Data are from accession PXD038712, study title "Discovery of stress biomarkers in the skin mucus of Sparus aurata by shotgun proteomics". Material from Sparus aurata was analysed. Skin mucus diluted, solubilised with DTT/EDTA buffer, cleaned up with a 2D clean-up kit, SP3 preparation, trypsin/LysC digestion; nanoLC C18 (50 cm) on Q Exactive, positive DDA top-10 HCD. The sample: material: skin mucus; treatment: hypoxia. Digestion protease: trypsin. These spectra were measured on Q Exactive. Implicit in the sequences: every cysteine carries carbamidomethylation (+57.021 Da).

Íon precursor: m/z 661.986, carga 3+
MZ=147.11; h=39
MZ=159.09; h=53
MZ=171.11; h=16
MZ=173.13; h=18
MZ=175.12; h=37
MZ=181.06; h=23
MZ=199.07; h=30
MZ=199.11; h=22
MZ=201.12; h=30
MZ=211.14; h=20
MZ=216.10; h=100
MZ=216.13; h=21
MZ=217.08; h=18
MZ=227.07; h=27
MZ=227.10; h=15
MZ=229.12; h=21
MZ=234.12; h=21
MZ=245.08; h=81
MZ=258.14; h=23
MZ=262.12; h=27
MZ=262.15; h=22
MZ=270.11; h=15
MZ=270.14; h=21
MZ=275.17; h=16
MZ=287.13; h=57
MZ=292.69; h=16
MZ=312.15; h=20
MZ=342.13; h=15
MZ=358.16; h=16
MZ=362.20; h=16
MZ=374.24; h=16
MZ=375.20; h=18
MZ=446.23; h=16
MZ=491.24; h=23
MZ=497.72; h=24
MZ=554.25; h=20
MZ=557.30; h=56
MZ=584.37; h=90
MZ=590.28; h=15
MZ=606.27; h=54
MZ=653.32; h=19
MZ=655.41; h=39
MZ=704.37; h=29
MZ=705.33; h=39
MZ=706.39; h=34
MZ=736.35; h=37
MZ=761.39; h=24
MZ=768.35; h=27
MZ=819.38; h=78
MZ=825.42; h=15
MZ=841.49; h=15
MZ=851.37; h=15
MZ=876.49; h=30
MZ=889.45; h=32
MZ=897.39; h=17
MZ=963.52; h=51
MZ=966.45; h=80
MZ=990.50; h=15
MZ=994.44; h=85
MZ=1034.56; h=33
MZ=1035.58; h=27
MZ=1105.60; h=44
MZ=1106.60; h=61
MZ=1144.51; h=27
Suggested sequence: RTEAVFGQTPEDVYESR [0.99]
Mods: none; Molecular formula: C85H130N24O31; Share of listed intensity explained: 24%; Bonds covered: 11 of 16; Source protein: THUMP domain containing 3 (THUMPD3, A0A671U1V2); Organism: Sparus aurata; Observed mass: 1982.936 Da
Peak labels: 175.12 is y1 | 262.15 is y2 | 287.13 is int(GQT) | 342.13 is int(PED) | 375.20 is int(AVFG) | 497.72 is y8 2+ | 554.25 is y4 | 557.30 is b5 | 653.32 is y5 | 704.37 is b6 | 761.39 is b7 | 768.35 is y6 | 889.45 is b8 | 897.39 is y7 | 990.50 is b9 | 994.44 is y8